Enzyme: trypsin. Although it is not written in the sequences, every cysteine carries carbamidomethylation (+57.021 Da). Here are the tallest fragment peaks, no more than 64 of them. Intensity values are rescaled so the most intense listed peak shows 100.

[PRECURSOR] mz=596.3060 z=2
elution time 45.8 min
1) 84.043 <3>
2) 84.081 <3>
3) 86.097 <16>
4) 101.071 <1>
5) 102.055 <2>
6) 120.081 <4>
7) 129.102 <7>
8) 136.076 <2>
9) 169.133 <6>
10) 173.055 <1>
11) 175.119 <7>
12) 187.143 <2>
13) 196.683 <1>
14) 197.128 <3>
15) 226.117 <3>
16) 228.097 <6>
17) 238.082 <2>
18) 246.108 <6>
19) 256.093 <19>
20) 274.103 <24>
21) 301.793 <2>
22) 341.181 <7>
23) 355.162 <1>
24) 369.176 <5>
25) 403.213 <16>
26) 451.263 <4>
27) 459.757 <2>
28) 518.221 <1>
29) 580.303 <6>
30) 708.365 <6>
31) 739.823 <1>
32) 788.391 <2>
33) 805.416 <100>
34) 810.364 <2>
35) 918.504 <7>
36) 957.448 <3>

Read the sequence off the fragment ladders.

Precursor record: m/z 596.3060 | charge 2+ | neutral mass 1190.597 Da.

y ions, from the C-terminus, starting at water plus a proton (19.018):
y1 175.119: +156.101 = R
y3 451.263: +276.144 = a gap (could be L/I + Y, in either order)
y4 580.303: +129.040 = E
y5 708.365: +128.062 = Q
y6 805.416: +97.051 = P
y7 918.504: +113.088 = L/I
From the final y ion to the full peptide (MH+): 273.10 = a gap (could be C(+57.02) + L/I, or S + W, in either order)

b series | from N-terminus | start H+ (1.007):
b2 173.055: +172.048 = a gap (could be D + G, in either order)
b3 274.103: +101.048 = T

These steps get as far as <172.048>TLPQE<276.144>R, leaving the gaps open. L = Leu or Ile.

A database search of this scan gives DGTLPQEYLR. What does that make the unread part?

The gap of 172.048 is DG, calculated 172.048.
The gap of 276.144 is YL, calculated 276.147.
Its calculated mass is 1190.593 Da, and the precursor gives 1190.597.

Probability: 0.99
Peaks accounted for:
* 84.043 = imm. E-18
* 86.097 = imm. L/I
* 101.071 = imm. Q
* 102.055 = imm. E
* 136.076 = imm. Y
* 173.055 = b2
* 175.119 = y1
* 226.117 = int. PQ
* 246.108 = a3
* 256.093 = b3-18
* 274.103 = b3
* 355.162 = int. PQE
* 369.176 = b4-18
* 403.213 = y6^2
* 451.263 = y3
* 459.757 = y7^2
* 518.221 = int. PQEY
* 580.303 = y4
* 708.365 = y5
* 788.391 = y6-17
* 805.416 = y6
* 918.504 = y7